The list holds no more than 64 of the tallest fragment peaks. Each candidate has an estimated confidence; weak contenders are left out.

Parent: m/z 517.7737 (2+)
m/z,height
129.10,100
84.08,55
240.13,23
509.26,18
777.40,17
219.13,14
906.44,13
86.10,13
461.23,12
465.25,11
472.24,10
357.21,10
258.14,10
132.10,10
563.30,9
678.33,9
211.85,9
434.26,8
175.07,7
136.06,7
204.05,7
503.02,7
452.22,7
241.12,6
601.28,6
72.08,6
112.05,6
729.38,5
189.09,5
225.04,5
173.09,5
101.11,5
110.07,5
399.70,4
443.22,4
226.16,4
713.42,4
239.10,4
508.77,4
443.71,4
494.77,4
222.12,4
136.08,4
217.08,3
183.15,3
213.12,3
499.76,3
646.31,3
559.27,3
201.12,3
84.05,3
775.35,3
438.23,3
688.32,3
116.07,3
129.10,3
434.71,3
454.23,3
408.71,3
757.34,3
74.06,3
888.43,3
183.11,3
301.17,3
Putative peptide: KEVDEKSSL
How sure: 99%
Theoretical neutral mass: 1033.5292 Da
Matched intensity: 54%
Cleavages seen: 8 of 8
Source protein: Nesprin-2 (SYNE2, Q8WXH0)
Protein's organism: Homo sapiens
Measured neutral mass: 1033.533 Da
What each peak is:
132.10 y1
219.13 y2
434.26 y4
563.30 y5
678.33 y6
777.40 y7
906.44 y8
258.14 b2
357.21 b3
472.24 b4
601.28 b5
729.38 b6
408.71 b7++
452.22 b8++
201.12 y2-H2O
888.43 y8-H2O
240.13 b2-H2O
241.12 b2-NH3
454.23 b4-H2O
399.70 b7-H2O++
443.22 b8-H2O++
443.71 b8-NH3++
101.11 a1
508.77 precursor-H2O++
509.26 precursor-NH3++
175.07 SS internal
72.08 imm(V)
84.05 imm(E-H2O)
84.08 imm(K-NH3)
86.10 imm(L/I)

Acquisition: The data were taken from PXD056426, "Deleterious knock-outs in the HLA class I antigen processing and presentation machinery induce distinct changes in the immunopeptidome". The biological material was derived from Homo sapiens. Experimental condition: strain: HAP1; material: cultured cells; extract: HLA class I immunopeptides (W6/32 immunoprecipitation). Was there a digestion step? No, the peptides were measured without protease treatment. Instrument and fragmentation method: Q Exactive HF, HCD.